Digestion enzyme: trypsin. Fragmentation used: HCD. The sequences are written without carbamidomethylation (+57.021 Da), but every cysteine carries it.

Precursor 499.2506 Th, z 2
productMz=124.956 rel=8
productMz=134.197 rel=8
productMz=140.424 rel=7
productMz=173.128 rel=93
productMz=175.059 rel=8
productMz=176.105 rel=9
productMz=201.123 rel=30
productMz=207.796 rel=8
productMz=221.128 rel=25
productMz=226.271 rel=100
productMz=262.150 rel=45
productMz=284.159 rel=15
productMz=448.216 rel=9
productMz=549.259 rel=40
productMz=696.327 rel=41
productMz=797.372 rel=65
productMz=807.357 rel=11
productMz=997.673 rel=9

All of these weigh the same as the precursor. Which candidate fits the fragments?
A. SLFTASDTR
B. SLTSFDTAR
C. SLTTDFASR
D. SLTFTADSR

SLTFTADSR, candidate D. Tally of matched b and y ions: 3 for A, 3 for B, 4 for C and 6 for D.

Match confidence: 99%
Annotated peaks:
- 173.128: a2
- 201.123: b2
- 262.150: y2
- 284.159: b3-H2O
- 448.216: y4
- 549.259: y5
- 696.327: y6
- 797.372: y7